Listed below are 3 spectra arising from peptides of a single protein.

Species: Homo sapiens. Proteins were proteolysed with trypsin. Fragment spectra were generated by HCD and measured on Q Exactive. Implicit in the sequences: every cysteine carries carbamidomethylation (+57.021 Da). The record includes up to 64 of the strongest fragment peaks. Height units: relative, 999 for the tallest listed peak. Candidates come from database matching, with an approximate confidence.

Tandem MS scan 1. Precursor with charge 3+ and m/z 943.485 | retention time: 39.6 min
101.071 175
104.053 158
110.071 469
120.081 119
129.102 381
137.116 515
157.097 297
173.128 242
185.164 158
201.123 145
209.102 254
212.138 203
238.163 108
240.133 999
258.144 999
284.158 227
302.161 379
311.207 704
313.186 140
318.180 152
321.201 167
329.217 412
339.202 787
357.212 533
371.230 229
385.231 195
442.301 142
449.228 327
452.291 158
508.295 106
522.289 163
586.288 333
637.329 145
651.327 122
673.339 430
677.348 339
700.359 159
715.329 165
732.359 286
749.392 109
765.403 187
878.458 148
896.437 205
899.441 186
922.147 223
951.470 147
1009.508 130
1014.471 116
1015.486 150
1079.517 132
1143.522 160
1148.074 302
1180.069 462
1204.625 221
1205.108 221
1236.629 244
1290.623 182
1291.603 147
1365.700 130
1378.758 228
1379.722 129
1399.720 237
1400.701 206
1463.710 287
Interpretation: VGTVIGSNK[Label:13C(6)15N(2)]LEQMPSK[Label:13C(6)15N(2)]EDAIEHFM[Oxidation]K[Label:13C(6)15N(2)], 0.99
Assignments: immonium Q (101.071), immonium M (104.053), immonium H (110.071), immonium F (120.081), a2 (129.102), y1-18 (137.116), b2 (157.097), internal-TV-28 (173.128), internal-TV (201.123), y2-64 (238.163), b3-18 (240.133), b3 (258.144), y2 (302.161), internal-PSK[Label:13C(6)15N(2)] (321.201), a4 (329.217), b4-18 (339.202), b4 (357.212), internal-GTVI (371.230), y3-64 (385.231), y3 (449.228), y4-64 (522.289), y4 (586.288), y5-64 (651.327), y12-64^2 (700.359), y5 (715.329), y12^2 (732.359), precursor-64^3 (922.147), y8 (1014.471), y9-64 (1079.517), y9 (1143.522), y20-64^2 (1148.074), y20^2 (1180.069), y12-64 (1399.720), y12 (1463.710)

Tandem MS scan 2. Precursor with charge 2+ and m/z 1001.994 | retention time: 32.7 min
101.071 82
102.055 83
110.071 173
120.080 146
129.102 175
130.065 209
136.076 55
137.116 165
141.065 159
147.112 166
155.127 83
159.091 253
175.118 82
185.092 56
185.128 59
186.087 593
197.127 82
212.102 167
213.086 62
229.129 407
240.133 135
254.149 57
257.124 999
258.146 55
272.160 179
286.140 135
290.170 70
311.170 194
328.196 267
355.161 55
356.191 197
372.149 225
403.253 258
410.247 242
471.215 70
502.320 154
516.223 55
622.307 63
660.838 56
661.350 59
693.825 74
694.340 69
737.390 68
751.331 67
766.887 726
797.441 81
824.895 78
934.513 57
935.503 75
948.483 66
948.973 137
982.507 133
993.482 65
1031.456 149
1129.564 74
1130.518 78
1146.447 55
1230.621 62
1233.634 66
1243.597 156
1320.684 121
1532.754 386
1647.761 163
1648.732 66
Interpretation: GGAAVDPDSGLEHSAHVLE[Methyl]K, 0.90
Assignments: immonium E (102.055), immonium H (110.071), y1-18 (129.102), y1 (147.112), internal-DP-28 (185.092), b3 (186.087), internal-DP (213.086), a4 (229.129), internal-SGL-18 (240.133), b4 (257.124), internal-SGL (258.146), y2-18 (272.160), internal-AVD (286.140), y2 (290.170), a5 (328.196), b5 (356.191), y3 (403.253), b6 (471.215), y4 (502.320), y12^2 (660.838), b16^2 (751.331), y14^2 (766.887), y7 (797.441), y8 (934.513), precursor-17^2 (993.482), y11 (1233.634), y12 (1320.684), y14 (1532.754), y15 (1647.761)

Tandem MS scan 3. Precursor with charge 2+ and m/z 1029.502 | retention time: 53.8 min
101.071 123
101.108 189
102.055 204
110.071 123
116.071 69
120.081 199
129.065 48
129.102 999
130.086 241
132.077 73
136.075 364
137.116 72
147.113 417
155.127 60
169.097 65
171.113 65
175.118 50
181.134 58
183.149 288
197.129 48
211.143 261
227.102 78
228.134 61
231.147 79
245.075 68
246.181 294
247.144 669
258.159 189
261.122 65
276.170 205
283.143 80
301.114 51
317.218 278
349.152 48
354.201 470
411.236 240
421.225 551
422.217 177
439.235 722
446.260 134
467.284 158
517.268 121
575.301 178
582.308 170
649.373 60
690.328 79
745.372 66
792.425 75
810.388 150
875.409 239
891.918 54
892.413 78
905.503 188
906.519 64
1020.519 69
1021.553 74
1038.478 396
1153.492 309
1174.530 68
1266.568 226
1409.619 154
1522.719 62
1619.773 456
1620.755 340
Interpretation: KFYPLE[Methyl]IDYGQDEEAVK, 0.90
Assignments: immonium Q (101.071), a1 (101.108), immonium E (102.055), immonium F (120.081), y1-18 (129.102), y1-17 (130.086), immonium Y (136.075), y1 (147.113), internal-AV (171.113), internal-PL-28 (183.149), internal-PL (211.143), internal-DE (245.075), y2 (246.181), b2-18 (258.159), internal-YP (261.122), b2 (276.170), internal-GQD (301.114), y3 (317.218), internal-YGQ (349.152), internal-PLE[Methyl] (354.201), a3 (411.236), b3-18 (421.225), b3 (439.235), y4 (446.260), internal-PLE[Methyl]I (467.284), y5 (575.301), internal-PLE[Methyl]ID (582.308), b5 (649.373), y6 (690.328), internal-PLE[Methyl]IDY (745.372), b6 (792.425), y14^2 (810.388), y8 (875.409), y15^2 (891.918), y15^2 iso1 (892.413), b7 (905.503), y9 (1038.478), y10 (1153.492), y11 (1266.568), y12 (1409.619), y13 (1522.719), y14 (1619.773)

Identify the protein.
Poly [ADP-ribose] polymerase 1 (PARP1, P09874).

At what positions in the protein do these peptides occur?
GGAAVDPDSGLEHSAHVLEK (529-548), VGTVIGSNKLEQMPSKEDAIEHFMK (592-616), KFYPLEIDYGQDEEAVK (637-653).

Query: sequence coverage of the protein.
62 of 1014 residues; coverage 6%.